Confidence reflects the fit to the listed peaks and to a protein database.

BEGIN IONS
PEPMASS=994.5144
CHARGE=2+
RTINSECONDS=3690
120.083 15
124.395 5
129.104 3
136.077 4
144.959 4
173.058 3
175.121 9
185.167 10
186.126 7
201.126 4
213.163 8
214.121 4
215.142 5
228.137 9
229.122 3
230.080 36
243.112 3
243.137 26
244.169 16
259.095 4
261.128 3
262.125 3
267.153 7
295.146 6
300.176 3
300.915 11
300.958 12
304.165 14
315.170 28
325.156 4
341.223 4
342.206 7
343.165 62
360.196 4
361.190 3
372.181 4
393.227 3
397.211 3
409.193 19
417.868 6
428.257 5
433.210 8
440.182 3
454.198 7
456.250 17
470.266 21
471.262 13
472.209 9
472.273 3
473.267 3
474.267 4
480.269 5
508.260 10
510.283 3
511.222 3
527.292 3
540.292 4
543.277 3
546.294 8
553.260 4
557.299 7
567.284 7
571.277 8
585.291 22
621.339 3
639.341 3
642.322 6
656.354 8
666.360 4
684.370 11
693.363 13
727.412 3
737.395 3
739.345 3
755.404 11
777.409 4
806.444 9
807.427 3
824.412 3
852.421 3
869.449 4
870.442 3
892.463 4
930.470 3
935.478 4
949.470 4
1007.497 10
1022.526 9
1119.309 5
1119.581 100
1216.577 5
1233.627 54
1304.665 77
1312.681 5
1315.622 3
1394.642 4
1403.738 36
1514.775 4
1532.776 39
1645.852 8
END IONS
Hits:
- DGGLIEVANPSEIFLEER (confidence 99%)
Molecular formula: C87H138N22O31 | Theoretical neutral mass: 1986.9898 Da | Intensity explained: 68% | Bonds covered: 15 of 17 | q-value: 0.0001 | Precursor neutral mass: 1987.014 Da | Residues the ladder does not order: D1-G2, S11-E12
Fragment matches:
175.121 → y1
304.165 → y2
433.210 → y3
546.294 → y4
693.363 → y5
806.444 → y6
1022.526 → y8
1119.581 → y9
1233.627 → y10
1304.665 → y11
1403.738 → y12
1532.776 → y13
1645.852 → y14
173.058 → b2
230.080 → b3
343.165 → b4
456.250 → b5
585.291 → b6
684.370 → b7
755.404 → b8
869.449 → b9
1514.775 → y13-H2O
325.156 → b4-H2O
567.284 → b6-H2O
666.360 → b7-H2O
737.395 → b8-H2O
852.421 → b9-NH3
949.470 → b10-NH3
315.170 → a4
428.257 → a5
557.299 → a6
727.412 → a8
201.126 → internal-EV-CO
215.142 → internal-IE-CO
228.137 → internal-GGL
229.122 → internal-EV
243.137 → internal-IE
259.095 → internal-EE
341.223 → internal-GGLI
342.206 → internal-IEV
372.181 → internal-LEE
120.083 → Imm-F

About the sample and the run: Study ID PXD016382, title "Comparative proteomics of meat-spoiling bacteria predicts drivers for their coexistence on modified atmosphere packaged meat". Experimental condition: material: bacterial cells; medium: meat simulation medium; time: exponential growth phase. Proteins were proteolysed with trypsin. Mass spectrometer: Q Exactive HF-X. Fragmentation method: HCD.